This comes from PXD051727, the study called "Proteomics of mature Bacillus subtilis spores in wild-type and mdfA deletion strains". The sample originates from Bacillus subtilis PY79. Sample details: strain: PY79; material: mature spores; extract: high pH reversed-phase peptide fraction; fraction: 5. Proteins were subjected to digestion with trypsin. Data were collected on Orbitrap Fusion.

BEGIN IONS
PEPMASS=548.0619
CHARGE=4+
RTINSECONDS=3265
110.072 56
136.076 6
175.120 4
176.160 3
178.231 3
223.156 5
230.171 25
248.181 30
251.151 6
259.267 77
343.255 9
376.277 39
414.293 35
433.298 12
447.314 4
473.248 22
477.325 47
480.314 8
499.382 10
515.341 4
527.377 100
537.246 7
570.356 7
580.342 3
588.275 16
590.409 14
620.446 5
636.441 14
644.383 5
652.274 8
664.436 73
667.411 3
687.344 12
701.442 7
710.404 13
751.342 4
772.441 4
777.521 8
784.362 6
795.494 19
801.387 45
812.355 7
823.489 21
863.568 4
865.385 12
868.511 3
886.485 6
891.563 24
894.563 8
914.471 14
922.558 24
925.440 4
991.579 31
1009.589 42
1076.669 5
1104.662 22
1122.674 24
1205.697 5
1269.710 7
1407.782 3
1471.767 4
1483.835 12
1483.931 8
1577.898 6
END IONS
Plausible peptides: {"[+229.1629]-HLTEIVSLM[+15.9949]SDQLTK[+229.1629]": 0.99}
Modified residues: a TMT 6/10/11-plex tag on the N-terminus, oxidation on M9 and a TMT 6/10/11-plex tag on K15
Monoisotopic mass: 2188.2179 Da
Precursor error: +0.3 ppm
Explained intensity: 38%
Cleavages seen: 11 of 14
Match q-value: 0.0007
Protein match: Negative regulator of genetic competence ClpC/MecB (clpC, P37571)
Interpreted peaks:
376.277 y1+
477.325 y2+
590.409 y3+
480.314 b2+
710.404 b4+
823.489 b5+
922.558 b6+
1009.589 b7+
1122.674 b8+
1269.710 b9+
1471.767 b11+
701.442 y4-NH3+
991.579 b7-H2O+
1104.662 b8-H2O+
795.494 a5+
894.563 a6+
110.072 H immonium
230.171 whole tag
Likely co-fragmented peptide: [+229.1629]-LAIHINVDTGM[+15.9949]GR (3+, m/z 547.97): y1+ 175.120, b2+ 414.293, b3+ 527.377, y5+ 537.246, y6+ 652.274, b4+ 664.436, y7+ 751.342, b5+ 777.521, y8+ 865.385, b6+ 891.563